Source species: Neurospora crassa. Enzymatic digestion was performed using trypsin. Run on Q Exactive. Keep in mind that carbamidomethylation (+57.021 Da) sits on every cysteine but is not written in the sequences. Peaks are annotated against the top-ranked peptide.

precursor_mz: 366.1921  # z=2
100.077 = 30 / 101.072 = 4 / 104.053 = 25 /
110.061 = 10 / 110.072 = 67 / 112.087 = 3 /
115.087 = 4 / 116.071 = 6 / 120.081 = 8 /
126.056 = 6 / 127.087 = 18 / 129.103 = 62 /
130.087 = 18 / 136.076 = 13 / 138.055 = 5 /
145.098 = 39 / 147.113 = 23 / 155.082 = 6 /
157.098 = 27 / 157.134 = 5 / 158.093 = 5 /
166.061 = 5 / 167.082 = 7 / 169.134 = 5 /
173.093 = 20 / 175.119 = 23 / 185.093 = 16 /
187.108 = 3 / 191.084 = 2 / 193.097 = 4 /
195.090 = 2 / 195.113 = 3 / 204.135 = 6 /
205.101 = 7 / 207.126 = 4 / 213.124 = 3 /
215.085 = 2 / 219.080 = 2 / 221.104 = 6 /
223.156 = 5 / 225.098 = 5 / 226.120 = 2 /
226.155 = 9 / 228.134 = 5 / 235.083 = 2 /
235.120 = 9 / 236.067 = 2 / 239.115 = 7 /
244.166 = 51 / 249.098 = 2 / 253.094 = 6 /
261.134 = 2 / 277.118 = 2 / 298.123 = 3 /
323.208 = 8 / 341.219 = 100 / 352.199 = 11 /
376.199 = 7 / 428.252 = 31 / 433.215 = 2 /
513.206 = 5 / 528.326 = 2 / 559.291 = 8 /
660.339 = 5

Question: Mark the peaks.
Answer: 147.11 y1 +K, 244.17 y2 +P, 341.22 y3 +P, 428.25 y4 +S, 559.29 y5 +M, 660.34 y6 +T, 173.09 b2 +AT, 129.10 y1-H2O, 130.09 y1-NH3, 226.16 y2-H2O, 323.21 y3-H2O, 155.08 b2-H2O, 145.10 a2, 157.10 internal-SP-CO, 167.08 internal-SP-H2O, 185.09 internal-SP, 191.08 internal-MS-CO, 195.11 internal-PP, 219.08 internal-MS, 104.05 immonium M

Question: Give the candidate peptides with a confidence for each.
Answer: ATMSPPK
Posterior probability: 99%

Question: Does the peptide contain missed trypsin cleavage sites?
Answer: Zero.

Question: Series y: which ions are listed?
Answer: y1, y2, y3, y4, y5 and y6.